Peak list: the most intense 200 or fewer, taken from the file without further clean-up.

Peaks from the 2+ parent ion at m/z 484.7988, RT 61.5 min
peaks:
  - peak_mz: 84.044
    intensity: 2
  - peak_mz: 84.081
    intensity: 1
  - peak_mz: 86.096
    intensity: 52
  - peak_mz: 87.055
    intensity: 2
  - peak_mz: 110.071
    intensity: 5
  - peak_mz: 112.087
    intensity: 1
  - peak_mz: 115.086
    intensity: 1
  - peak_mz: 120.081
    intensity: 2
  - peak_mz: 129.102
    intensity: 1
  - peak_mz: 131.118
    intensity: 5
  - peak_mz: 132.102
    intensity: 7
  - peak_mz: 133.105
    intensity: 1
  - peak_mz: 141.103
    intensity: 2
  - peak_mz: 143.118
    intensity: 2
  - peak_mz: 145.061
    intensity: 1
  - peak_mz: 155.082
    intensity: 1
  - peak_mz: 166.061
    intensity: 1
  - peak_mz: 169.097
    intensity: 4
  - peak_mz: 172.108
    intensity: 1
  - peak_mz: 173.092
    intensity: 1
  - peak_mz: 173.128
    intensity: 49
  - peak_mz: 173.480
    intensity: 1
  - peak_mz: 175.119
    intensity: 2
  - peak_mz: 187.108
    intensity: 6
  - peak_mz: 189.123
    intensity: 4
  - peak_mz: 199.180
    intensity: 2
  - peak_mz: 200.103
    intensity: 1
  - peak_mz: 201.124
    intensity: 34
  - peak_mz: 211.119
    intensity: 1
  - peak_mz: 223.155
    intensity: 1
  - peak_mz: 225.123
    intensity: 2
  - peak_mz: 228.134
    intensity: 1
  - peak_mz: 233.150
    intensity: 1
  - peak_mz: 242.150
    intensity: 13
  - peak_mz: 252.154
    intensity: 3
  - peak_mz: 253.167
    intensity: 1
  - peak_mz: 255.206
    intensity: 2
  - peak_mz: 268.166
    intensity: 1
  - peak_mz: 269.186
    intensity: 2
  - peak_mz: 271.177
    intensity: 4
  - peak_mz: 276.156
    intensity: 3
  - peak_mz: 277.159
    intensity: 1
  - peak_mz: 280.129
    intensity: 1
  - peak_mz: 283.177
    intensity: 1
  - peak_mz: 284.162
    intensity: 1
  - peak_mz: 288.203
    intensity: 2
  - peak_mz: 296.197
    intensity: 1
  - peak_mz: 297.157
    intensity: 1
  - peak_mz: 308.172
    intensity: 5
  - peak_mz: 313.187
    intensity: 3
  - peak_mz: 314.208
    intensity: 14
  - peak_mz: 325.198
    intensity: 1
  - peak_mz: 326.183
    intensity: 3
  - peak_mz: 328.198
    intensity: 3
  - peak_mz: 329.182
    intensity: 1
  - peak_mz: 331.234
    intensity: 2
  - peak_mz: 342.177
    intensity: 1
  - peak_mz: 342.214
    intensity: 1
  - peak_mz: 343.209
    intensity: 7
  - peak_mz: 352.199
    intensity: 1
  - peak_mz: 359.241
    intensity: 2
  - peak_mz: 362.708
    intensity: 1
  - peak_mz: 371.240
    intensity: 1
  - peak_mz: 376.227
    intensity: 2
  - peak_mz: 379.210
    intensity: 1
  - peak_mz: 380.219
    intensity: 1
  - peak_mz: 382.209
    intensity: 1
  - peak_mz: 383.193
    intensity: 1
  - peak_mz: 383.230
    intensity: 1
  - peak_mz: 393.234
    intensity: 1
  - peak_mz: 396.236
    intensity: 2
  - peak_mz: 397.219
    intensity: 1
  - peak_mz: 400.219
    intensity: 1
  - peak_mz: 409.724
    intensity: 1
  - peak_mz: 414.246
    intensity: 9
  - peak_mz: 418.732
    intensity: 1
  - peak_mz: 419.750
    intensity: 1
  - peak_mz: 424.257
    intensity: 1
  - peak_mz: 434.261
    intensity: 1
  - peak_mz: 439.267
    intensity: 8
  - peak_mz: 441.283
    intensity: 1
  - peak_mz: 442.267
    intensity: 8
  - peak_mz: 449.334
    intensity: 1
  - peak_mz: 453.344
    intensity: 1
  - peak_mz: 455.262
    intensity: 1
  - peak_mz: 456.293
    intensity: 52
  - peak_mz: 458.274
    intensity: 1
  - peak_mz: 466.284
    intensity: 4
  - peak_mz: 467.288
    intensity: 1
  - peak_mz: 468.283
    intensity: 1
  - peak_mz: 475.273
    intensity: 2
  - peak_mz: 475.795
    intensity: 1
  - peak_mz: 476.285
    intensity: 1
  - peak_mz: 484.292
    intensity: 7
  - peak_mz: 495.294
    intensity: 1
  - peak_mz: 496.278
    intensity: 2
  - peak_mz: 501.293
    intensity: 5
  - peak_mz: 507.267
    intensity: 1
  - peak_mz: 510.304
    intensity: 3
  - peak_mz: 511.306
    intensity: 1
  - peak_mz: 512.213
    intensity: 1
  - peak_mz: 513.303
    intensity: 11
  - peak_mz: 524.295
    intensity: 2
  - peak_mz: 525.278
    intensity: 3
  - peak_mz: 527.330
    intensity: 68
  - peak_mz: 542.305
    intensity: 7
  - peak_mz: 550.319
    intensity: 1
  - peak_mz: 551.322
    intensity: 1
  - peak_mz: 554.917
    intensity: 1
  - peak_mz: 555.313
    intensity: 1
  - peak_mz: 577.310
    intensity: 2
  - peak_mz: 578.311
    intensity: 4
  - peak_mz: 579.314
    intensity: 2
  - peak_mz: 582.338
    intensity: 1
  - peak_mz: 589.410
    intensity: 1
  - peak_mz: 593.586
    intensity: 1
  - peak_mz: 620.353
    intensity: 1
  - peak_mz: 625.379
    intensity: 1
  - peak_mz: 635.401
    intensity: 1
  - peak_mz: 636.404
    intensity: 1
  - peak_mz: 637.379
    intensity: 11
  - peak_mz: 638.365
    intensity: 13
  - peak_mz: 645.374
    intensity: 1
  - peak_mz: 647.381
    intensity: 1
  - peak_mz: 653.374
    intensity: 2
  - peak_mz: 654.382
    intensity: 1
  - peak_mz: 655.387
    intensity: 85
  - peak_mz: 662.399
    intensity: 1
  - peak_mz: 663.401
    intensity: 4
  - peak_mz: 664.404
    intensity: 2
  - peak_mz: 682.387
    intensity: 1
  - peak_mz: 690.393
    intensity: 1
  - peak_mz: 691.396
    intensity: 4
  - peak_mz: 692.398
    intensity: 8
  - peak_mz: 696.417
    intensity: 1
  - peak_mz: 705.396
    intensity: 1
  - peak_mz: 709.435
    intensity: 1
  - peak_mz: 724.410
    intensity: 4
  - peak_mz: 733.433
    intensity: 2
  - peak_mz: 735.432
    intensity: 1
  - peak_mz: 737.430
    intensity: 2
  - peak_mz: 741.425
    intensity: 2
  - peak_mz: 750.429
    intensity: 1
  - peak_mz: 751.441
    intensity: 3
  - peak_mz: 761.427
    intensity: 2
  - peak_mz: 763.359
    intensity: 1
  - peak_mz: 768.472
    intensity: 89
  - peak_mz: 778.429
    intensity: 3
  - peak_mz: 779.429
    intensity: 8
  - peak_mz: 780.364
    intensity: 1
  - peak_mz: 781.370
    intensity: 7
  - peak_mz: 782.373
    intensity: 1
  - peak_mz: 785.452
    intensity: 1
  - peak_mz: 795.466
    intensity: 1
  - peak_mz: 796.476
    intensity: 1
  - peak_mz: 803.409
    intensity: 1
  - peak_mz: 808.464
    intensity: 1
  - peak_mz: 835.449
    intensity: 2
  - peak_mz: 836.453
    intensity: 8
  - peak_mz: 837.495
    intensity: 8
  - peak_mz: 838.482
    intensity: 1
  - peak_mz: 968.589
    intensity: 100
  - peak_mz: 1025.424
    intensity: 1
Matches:
1. SLLQAPARL (confidence 0.99)
Mods: none; Elemental formula: C43H77N13O12; Calculated mass: 967.5815 Da; Precursor mass error: +1.6 ppm; Source protein: RNA exonuclease 1 homolog (REXO1, Q8N1G1); Neutral mass: 967.583 Da; Order not shown by the fragments: none
Ions assigned: immonium Q-NH3 (84.044), immonium L/I (86.096), immonium R-NH3 (112.087), y1 (132.102), y1+i (133.105), internal AP-CO (141.103), internal AP (169.097), internal QA-CO (172.108), a2 (173.128), internal QA (200.103), b2 (201.124), internal LQ (242.150), y2-NH3 (271.177), y2 (288.203), b3-H2O (296.197), internal QAP (297.157), internal LQA (313.187), b3 (314.208), internal PAR (325.198), y6^2 (328.198), y3-NH3 (342.214), y3 (359.241), y7-NH3^2 (376.227), internal APAR (396.236), b4-H2O (424.257), y4-NH3 (439.267), y8^2 (441.283), b4 (442.267), y4 (456.293), parent-H2O^2 (475.795), parent-NH3^2 (476.285), b5-H2O (495.294), b5-NH3 (496.278), y5-NH3 (510.304), y5-NH3+i (511.306), b5 (513.303), y5 (527.330), y6-NH3 (638.365), y6 (655.387), y7-NH3 (751.441), y7 (768.472), b8 (837.495), parent (968.589)
Likely co-fragmented peptide: ATLNIIHSV, charge 2, m/z 484.28; its peaks: b2 (173.092), y3 (342.177), b4 (400.219), y4 (455.262), y6 (682.387)

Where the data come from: The biological source of the sample is Homo sapiens. The sample: run type: fraction series; strain: SK-N-MC expressing HLA-A*02:01; material: cells; health: Ewing sarcoma; treatment: untreated; extract: HLA class I peptides (bb7.2 immunoprecipitation); fraction: 2. The peptides went into the measurement without being digested by a protease. Mass spectrometer used: Orbitrap Fusion.